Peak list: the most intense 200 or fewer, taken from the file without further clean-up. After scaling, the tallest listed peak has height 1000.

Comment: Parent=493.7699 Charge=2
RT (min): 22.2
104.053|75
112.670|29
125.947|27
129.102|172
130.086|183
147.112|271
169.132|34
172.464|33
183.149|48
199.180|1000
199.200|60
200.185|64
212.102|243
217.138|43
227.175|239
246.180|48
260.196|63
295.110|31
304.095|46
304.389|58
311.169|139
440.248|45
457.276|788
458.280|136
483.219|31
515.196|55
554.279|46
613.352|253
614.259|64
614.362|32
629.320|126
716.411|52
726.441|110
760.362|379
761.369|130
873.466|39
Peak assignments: 147.11 -> y1 +K; 246.18 -> y2 +V; 457.28 -> y4 +PN; 629.32 -> y6 +GD; 760.36 -> y7 +M; 227.18 -> b2 +II; 129.10 -> y1-H2O; 130.09 -> y1-NH3; 440.25 -> y4-NH3; 199.18 -> a2; 212.10 -> int(PN); 304.10 -> int(MGD); 311.17 -> int(PNV); 104.05 -> immonium M; 200.19 -> a2 13C; 458.28 -> y4 13C; 761.37 -> y7 13C
Best match: IIMGDPNVK
How sure: 99%
Elemental formula: C43H75N11O13S
Calculated mass: 985.5267 Da
Intensity explained: 79%
Bonds covered: 5 of 8
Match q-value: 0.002
Protein: Succinate--CoA ligase [ADP-forming] subunit beta, mitochondrial (PCOR1329_LOCUS61974, A0ABN9VWU7)
Protein positions: 342-350
Measured neutral mass: 985.525 Da

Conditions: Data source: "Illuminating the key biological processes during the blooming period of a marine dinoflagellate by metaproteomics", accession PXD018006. The sample derives from Prorocentrum donghaiense. Experimental condition: material: cells (field phytoplankton); setting: coastal sea, dinoflagellate bloom area; extract: tryptic peptides, high-pH reversed-phase fraction. Cleavage enzyme: trypsin. Note that the data were acquired on Q Exactive HF with HCD fragmentation.